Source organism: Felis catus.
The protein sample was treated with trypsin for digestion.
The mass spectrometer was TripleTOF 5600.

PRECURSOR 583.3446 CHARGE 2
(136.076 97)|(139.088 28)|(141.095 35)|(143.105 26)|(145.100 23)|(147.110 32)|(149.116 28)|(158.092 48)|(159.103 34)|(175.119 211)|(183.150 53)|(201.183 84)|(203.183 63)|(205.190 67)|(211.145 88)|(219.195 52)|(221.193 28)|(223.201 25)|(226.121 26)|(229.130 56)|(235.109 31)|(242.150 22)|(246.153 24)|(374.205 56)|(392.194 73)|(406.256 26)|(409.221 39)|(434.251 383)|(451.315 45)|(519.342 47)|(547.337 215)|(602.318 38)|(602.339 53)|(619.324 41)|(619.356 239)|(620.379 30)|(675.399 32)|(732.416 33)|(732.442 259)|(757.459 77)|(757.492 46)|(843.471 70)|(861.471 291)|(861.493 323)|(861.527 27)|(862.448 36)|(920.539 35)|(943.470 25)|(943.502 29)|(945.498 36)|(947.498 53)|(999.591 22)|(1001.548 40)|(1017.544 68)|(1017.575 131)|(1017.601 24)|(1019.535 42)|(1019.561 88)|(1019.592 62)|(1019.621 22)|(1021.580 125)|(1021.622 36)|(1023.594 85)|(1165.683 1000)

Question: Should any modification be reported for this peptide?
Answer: Affirmative: an iTRAQ 8-plex tag on the N-terminus.

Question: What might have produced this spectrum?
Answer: [+304.2054]-EIPLSFR
Probability correct: 95%

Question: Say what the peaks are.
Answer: 158.092 -> y1-NH3 | 175.119 -> y1 | 392.194 -> y3-NH3 | 406.256 -> a1 | 409.221 -> y3 | 434.251 -> b1 | 519.342 -> a2 | 547.337 -> b2 | 602.339 -> y5-NH3 | 619.356 -> y5 | 732.442 -> y6 | 1165.683 -> precursor

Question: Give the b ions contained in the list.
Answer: b1 and b2.